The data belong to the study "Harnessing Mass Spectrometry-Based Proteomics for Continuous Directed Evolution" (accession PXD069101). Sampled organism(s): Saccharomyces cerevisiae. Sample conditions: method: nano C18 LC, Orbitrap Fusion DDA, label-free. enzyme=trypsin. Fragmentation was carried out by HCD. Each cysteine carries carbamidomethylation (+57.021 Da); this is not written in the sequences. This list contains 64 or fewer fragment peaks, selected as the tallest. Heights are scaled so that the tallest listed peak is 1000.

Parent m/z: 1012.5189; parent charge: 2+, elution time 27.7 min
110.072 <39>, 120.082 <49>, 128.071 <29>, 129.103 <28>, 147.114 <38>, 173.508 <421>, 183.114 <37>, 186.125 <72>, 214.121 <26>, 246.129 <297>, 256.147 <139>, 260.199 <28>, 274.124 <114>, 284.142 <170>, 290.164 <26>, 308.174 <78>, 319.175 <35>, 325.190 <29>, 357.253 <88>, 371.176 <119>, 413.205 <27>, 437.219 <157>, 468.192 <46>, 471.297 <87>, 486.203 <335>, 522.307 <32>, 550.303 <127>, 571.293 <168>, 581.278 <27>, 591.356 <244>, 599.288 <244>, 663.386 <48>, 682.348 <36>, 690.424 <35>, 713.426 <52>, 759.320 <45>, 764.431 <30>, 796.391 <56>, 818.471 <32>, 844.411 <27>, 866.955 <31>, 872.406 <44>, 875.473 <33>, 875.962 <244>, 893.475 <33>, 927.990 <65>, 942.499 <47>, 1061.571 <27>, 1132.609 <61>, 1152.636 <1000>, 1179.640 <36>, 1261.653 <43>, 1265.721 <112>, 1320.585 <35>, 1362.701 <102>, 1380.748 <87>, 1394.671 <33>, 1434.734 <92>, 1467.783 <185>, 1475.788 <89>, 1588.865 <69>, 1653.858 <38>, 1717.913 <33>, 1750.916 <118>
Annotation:
y(1) +K	147.114
y(2) +I	260.199
y(3) +P	357.253
y(4) +N	471.297
y(6) +EI	713.426
y(8) +ND	942.499
y(10) +PI	1152.636
y(11) +I	1265.721
y(12) +D	1380.748
y(13) +S	1467.783
y(14) +W	1653.858
y(15) +P	1750.916
y(15)^2	875.962
b(2) +CL	274.124
b(3) +P	371.176
b(6) +WSD	759.320
b(7) +I	872.406
y(1)-18	129.103
y(15)-18^2	866.955
a(2)	246.129
a(7)	844.411
internal PW-28	256.147
internal PW	284.142
internal PIN	325.190
internal SDIP	413.205
internal PWSD	486.203
internal PWSDI	599.288
internal PINDEI	682.348
First choice: CLPWSDIPINDEINPIK
Posterior probability: 99%
Mods: only the fixed ones; Elemental formula: C91H142N22O28S; Mass error: +7.3 ppm; Intensity explained: 60%; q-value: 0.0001; Precursor neutral mass: 2023.023 Da; Stretches of unproven order: C1-L2, P8-I9, N10-D11, E12-I13